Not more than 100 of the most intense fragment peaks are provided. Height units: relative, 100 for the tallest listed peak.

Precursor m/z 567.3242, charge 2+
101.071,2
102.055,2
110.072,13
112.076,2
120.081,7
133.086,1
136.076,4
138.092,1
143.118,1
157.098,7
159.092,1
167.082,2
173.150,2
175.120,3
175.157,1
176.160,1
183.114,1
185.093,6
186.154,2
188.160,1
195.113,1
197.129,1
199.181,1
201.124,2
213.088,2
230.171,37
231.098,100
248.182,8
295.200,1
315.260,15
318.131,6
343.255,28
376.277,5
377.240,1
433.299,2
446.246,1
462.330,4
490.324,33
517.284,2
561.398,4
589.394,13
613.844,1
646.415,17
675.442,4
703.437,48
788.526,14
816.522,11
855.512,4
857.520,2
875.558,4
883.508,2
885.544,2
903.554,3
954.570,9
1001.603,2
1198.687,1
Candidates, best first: {"[TMT6plex]-IFVGGLSPD": "99%"}
PTMs: a TMT 6/10/11-plex tag on the N-terminus; Formula: C50[13C]4H85N10[15N]O15; Calculated monoisotopic mass: 1132.6331 Da; Explained intensity: 82%; Bonds covered: 7 of 8; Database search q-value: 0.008; Source protein: Heterogeneous nuclear ribonucleoprotein D0 (HNRNPD, Q14103); Location: 184-192; Observed mass: 1132.634 Da; Termini: one end was not made by the enzyme; Order taken from the database: P8-D9
Interpreted peaks: 120.081 [immonium F], 157.098 [VG internal], 167.082 [SP-H2O internal], 183.114 [LS-H2O internal], 185.093 [SP internal], 201.124 [LS internal], 213.088 [y2-H2O], 230.171 [intact tag], 231.098 [y2], 315.260 [a1], 318.131 [y3], 343.255 [b1], 462.330 [a2], 490.324 [b2], 561.398 [a3], 589.394 [b3], 646.415 [b4], 675.442 [a5], 703.437 [b5], 788.526 [a6], 816.522 [b6], 875.558 [a7], 885.544 [b7-H2O], 903.554 [b7]

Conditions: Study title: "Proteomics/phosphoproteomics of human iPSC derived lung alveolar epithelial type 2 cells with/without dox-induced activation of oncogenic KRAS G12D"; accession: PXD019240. Organism: Homo sapiens. Sample conditions: strain: iPSC line with NKX2-1 GFP and SFTPC tdTomato reporters; material: iPSC-derived alveolar epithelial type 2 cells; genotype: doxycycline-inducible KRAS G12D in AAVS1; extract: whole proteome; tmt mix: doxycycline vs vehicle. Enzyme used for proteolysis: trypsin. Data were collected on Q Exactive HF-X. Fragment m/z values are singly charged equivalents where a charge could be assigned, and as recorded otherwise.